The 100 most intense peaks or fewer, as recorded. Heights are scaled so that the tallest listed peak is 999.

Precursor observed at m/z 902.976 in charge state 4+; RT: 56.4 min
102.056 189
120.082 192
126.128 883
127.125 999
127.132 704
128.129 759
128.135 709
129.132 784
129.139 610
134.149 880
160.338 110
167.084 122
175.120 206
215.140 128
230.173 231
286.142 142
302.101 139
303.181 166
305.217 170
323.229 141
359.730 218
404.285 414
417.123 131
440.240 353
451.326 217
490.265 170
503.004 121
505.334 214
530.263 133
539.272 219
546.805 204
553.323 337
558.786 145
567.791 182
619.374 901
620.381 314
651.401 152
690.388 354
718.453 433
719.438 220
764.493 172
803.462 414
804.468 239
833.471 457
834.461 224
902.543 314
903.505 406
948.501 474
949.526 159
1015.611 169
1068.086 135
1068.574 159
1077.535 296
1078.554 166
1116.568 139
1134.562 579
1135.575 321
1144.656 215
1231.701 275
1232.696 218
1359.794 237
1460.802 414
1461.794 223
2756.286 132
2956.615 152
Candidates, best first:
1. (+304.21)-VTNVDDEGVELGSGVMELTQSELVLHLHQR	very strong
Modifications: a TMTpro tag on the N-terminus | Elemental formula: C148[13C]7H255N41[15N]2O53S | Explained intensity: 73% | Cleavages seen: 18 of 29 | From protein: Fibroblast growth factor receptor substrate 3 (Frs3, Q91WJ0) | Position in protein: 23-52 | Precursor neutral mass: 3607.875 Da | Order not fixed by the main ion series: V9-L18, T19-Q20, L23-V24
Interpreted peaks:
102.056 immonium E
126.128 tag reporter
127.125 tag reporter
127.132 tag reporter
128.129 tag reporter
128.135 tag reporter
129.132 tag reporter
129.139 tag reporter
134.149 tag reporter
175.120 y1
215.140 int LT
286.142 int EGV
302.101 int DEG
303.181 y2
305.217 whole tag
404.285 b1
440.240 y3
505.334 b2
553.323 y4
619.374 b3
620.381 b3 iso1
690.388 y5
718.453 b4
803.462 y6
804.468 y6 iso1
833.471 b5
948.501 b6
1015.611 y8
1077.535 b7
1116.568 b8-H2O
1134.562 b8
1144.656 y9
1231.701 y10
1232.696 y10 iso1
1460.802 y12
1461.794 y12 iso1

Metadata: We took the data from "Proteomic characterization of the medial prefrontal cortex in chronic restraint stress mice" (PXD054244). Sample species: Mus musculus. Protease: trypsin. The mass spectrometer was Orbitrap Fusion Lumos.